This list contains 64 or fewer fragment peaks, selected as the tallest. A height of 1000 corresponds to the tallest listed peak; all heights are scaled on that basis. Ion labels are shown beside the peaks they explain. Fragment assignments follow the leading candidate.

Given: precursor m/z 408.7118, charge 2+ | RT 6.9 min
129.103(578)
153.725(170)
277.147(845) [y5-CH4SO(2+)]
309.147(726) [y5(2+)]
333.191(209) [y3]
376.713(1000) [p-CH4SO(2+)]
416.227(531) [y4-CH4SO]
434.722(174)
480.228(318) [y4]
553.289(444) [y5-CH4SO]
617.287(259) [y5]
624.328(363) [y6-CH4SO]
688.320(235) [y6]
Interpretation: KAHM[+15.9949]GTR
Confidence: 99%
Molecular formula: C32H57N13O10S | Bond coverage: 4 of 6 | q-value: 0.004 | Protein: Small ribosomal subunit protein uS12 (LOC113494599, A0A7E5VKI7) | Observed mass: 815.409 Da | Residues the ladder does not order: G5-R7

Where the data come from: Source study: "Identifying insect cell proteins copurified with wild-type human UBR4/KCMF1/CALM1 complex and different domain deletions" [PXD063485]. The sample material stems from Trichoplusia ni. Conditions of this sample: strain: High Five cells; material: purified recombinant human UBR4/KCMF1/CALM1 complex with copurified insect proteins; extract: HisTrap affinity and size-exclusion purification. The peptides come from proteins digested with trypsin. Setup: Orbitrap Exploris 480, HCD.